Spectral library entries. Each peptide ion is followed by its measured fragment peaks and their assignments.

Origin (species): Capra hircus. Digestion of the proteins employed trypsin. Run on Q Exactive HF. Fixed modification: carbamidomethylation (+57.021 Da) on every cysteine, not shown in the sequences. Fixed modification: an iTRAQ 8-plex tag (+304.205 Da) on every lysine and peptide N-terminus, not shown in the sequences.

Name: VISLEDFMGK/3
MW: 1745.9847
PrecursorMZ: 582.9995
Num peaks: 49
102.055 14 imm. E
103.054 5
104.053 45 imm. M
110.845 3
139.087 8
141.093 12
143.103 6
145.101 9
147.109 20
149.116 8
163.111 6
171.255 6
171.286 5
171.307 5
171.324 5
173.129 17
201.125 15
201.182 25
203.119 5
203.184 20
205.190 9
219.192 21
221.195 18
223.201 11
227.069 5
227.428 9
235.109 11
243.131 6 internal LE
290.155 5
293.695 12
296.193 5
304.217 4
305.208 24 whole tag
358.161 5 internal LED
376.282 8 a1
403.278 5
404.277 100 b1
445.195 5
451.316 18 y1
508.337 80 y2
517.362 45 b2
586.385 41 b3-H2O
604.395 36 b3
639.381 20 y3
699.471 7 b4-H2O
717.475 13 b4
846.526 12 b5
961.548 50 b6
1021.825 4
Certainty: 99%

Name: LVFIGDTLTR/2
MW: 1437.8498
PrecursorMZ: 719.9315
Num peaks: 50
102.055 14
110.072 10
125.322 9
136.076 16
139.086 10
141.093 19
143.546 7
144.076 8
145.100 12
147.109 23
149.117 14
158.093 14 y1-NH3
163.112 10
172.295 12
175.119 65 y1
183.150 14
187.145 14
189.127 14
198.517 9
201.183 37
203.184 45
217.131 9
219.192 12
221.195 13
227.424 47
259.141 25 y2-NH3
261.161 11 internal FI
304.225 19
305.207 17
326.172 9
372.128 11
373.792 8
389.246 13 y3
390.301 16 a1
410.090 7
418.292 76 b1
490.298 93 y4
517.364 36 b2
662.349 26 y6
664.434 17 b3
775.434 25 y7
791.485 11
842.398 11
922.500 46 y8
1021.568 60 y9
1031.568 13
1134.655 100
1179.838 9
1292.758 20
1296.756 16
Certainty: 99%

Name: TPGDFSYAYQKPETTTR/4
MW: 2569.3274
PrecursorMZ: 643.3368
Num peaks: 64
101.071 5 imm. Q
110.071 4
136.076 100 imm. Y
139.086 7
141.092 7
143.108 4
145.100 9
147.109 10
149.116 6
153.108 6
155.082 4 internal PG
159.104 3
163.112 3
175.119 10 y1
181.097 4
199.108 4 internal PE-CO
201.182 11
203.183 9
205.190 7
207.113 9 internal FS-CO
217.097 3 internal FS-H2O
219.193 8
221.194 5
223.108 8 internal SY-CO
223.201 5
227.103 4 internal PE
235.108 8 internal FS
251.102 5 internal SY
270.108 23 internal PGD
292.129 4 internal YQ
305.208 12
328.152 3 internal PET
329.178 3
352.683 7 y6++
362.224 12
377.211 3 y3
388.242 28
389.182 3
406.256 45 b1
461.299 4
478.261 14 y4
486.198 3
544.331 3
560.334 4 b3
568.829 10 y7++
607.303 6 y5
623.854 4 y8-H2O++
624.348 5 y8-NH3++
632.861 5 y8++
657.351 4 b4-H2O
660.327 4
675.358 31 b4
687.333 5 y6-NH3
704.357 64 y6
714.391 11 y9++
749.910 10 y10++
822.425 6 b5
831.444 4 y11++
874.955 4 y12++
891.447 18 b6-H2O
909.457 9 b6
1123.571 5
1194.608 6
1357.667 3
Certainty: 99%

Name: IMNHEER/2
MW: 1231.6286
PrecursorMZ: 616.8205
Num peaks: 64
110.071 62 imm. H
110.079 6
112.087 10 imm. R-NH3
141.093 14
145.101 13
147.109 18
158.093 9 y1-NH3
159.104 15
163.112 7
171.479 6
175.119 77 y1
190.125 7
201.182 19
203.184 15
205.190 14
219.192 11
221.195 6
227.415 10
227.440 5
235.084 8
252.110 13 internal NH
267.109 9 internal HE
304.161 48 y2
304.225 10
305.210 8 whole tag
378.208 6
381.151 7 internal NHE
383.152 9 internal MNH
386.724 5
390.297 10 a1
393.130 5
400.723 12 b4++
418.293 47 b1
433.206 11 y3
465.248 5 b5++
468.239 10
496.237 6
510.221 7
512.193 11 internal MNHE
512.431 5
522.172 5
535.231 5
549.330 11 b2
553.235 11 y4-NH3
570.267 20 y4
625.272 11
663.379 31 b3
667.280 16 y5-NH3
684.309 22 y5
754.327 7
798.324 9 y6-NH3
800.433 10 b4
815.347 59 y6
825.327 34
878.643 5
911.408 8
928.430 100
929.449 11
1049.472 6
1072.532 8
1084.514 7
1086.537 21
1090.531 26
1092.541 20
Certainty: 99%

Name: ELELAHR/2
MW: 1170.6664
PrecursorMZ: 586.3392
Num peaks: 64
102.055 8 imm. E
110.062 5
110.071 81 imm. H
112.087 6 imm. R-NH3
145.100 5
147.109 10
149.117 5
155.093 7
156.077 5
158.093 13 y1-NH3
163.111 8
170.993 5
175.119 100 y1
181.109 5 internal AH-CO
201.182 22
203.183 21
205.191 12
209.103 16 internal AH
215.139 5 internal LE-CO
219.192 7
221.195 7
223.200 6
227.419 5
243.134 5 internal LE
252.145 18
278.124 7
295.153 25 y2-NH3
305.209 6
312.178 12 y2
322.191 4
323.183 4
366.189 10 y3-NH3
372.177 4
383.217 9 y3
406.255 7 a1
434.251 49 b1
479.276 7 y4-NH3
496.299 35 y4
519.340 7 a2
547.329 14 b2
556.312 6
577.820 5 p-NH3++
625.339 16 y5
648.381 8 a3
676.378 50 b3
738.427 40 y6
748.416 7
761.477 6
789.458 23 b4
849.457 19
850.446 9
860.502 26 b5
867.469 80
951.500 9
953.500 10
990.516 5
994.540 6
1005.540 6
1007.556 8
1011.554 8
1023.559 15
1025.565 29
1029.573 29
1031.588 9
Certainty: 99%